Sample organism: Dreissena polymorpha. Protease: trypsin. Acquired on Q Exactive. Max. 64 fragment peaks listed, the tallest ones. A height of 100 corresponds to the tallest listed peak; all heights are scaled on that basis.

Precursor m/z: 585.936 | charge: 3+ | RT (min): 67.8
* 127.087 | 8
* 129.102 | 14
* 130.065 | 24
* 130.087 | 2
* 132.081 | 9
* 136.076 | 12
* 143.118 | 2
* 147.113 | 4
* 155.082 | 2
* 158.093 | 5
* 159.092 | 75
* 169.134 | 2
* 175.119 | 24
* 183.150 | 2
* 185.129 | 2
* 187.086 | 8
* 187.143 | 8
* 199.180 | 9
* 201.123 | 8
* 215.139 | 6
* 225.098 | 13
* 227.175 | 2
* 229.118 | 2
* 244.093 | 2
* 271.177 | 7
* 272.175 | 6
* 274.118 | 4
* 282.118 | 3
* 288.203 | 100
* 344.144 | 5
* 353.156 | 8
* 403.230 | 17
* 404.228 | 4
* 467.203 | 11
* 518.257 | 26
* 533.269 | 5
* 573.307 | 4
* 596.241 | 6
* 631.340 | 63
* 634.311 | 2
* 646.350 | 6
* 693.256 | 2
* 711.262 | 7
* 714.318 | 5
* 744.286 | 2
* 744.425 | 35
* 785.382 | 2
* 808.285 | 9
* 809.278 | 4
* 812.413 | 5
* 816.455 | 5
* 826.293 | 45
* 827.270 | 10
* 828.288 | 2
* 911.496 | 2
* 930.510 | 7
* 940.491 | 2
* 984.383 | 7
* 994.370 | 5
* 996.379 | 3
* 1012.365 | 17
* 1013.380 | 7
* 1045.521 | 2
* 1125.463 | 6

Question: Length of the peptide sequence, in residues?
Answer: 15 residues in total.

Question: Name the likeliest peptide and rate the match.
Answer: HSGANEDDWLIDDLR - high, 99%

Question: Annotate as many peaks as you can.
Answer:
158.09	y1-NH3
159.09	W immonium
175.12	y1
199.18	int LI-CO
201.12	int ID-CO
225.10	b2
227.18	int LI
229.12	int ID
244.09	int NE
271.18	y2-NH3
282.12	b3
288.20	y2
344.14	int IDD
353.16	b4
403.23	y3
467.20	b5
518.26	y4
596.24	b6
631.34	y5
693.26	b7-H2O
711.26	b7
744.43	y6
808.29	b8-H2O
809.28	b8-NH3
826.29	b8
930.51	y7
984.38	a9
994.37	b9-H2O
1012.37	b9
1045.52	y8
1125.46	b10

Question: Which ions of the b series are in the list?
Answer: b2, b3, b4, b5, b6, b7, b8, b9 and b10.

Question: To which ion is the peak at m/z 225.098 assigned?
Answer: m/z 225.098 represents b2, namely the first 2 residues (HS), charge 1+.